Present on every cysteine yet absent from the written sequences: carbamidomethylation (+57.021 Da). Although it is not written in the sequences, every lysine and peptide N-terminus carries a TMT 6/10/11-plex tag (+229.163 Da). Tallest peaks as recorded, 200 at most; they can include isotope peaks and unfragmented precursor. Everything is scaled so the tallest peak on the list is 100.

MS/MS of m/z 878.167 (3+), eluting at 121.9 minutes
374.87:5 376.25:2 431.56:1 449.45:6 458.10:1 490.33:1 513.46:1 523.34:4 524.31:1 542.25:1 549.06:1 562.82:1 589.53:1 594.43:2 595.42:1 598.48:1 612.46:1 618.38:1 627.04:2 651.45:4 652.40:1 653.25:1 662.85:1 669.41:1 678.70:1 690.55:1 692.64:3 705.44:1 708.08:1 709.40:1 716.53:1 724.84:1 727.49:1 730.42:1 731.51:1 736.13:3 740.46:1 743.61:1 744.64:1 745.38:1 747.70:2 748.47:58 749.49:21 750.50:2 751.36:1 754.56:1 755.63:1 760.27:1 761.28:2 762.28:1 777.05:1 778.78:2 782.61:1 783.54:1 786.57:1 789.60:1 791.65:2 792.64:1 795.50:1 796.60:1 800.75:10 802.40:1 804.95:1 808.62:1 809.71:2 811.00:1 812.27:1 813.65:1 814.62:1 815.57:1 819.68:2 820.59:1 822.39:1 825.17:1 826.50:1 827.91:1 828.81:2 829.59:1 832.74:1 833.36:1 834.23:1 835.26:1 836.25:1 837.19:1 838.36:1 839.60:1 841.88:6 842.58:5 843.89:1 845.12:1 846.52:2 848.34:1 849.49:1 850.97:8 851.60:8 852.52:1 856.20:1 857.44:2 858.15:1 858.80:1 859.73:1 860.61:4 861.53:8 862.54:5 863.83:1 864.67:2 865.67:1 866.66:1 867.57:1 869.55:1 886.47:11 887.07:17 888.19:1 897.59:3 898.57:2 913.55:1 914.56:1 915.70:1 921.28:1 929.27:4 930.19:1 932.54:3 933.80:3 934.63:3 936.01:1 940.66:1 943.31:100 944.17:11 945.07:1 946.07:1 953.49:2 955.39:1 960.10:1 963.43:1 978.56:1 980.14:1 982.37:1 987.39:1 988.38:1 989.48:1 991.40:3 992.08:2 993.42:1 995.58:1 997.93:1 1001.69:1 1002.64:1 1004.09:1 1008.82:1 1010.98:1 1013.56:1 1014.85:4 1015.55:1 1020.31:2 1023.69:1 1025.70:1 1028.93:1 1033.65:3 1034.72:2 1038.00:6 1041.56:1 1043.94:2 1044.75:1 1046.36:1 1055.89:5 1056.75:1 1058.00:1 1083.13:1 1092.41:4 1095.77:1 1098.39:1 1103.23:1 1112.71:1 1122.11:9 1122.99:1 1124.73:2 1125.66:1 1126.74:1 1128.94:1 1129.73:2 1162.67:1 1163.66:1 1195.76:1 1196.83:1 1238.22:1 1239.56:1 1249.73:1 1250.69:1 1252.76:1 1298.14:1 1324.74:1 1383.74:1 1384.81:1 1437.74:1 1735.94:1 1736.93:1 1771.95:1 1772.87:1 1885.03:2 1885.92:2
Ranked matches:
- RIIGLDQVAGMSETALPGAFK [0.99]
Modifications: only the fixed ones
Calculated monoisotopic mass: 2631.4824 Da
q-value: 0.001
From protein: Myosin-9 (MYH9, P35579)
Taxon: Homo sapiens
Peptide ends: one end was not made by the enzyme
Stretches of unproven order: R1-D6, Q7-G10, P17-A19, F20-K21
Fragment matches: 374.87 y5++, 449.45 b6++, 523.34 y2+, 524.31 y2+ isotope, 627.04 b10++, 692.64 b11++, 736.13 b12++, 748.47 y5+, 749.49 y5+ isotope, 800.75 b13++, 841.88 b14-H2O++, 850.97 b14++, 861.53 y6+, 862.54 y6+ isotope, 886.47 b15++, 897.59 b6+, 898.57 b6+ isotope, 932.54 y7+, 943.31 b16++, 1033.65 y8+, 1034.72 y8+ isotope, 1055.89 b19++

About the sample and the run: Derived from Homo sapiens. Sample details: fraction: 2. Enzyme used for proteolysis: trypsin. Setup: Orbitrap Fusion Lumos, CID. Fragment masses are of low resolution, good to about 0.5 m/z.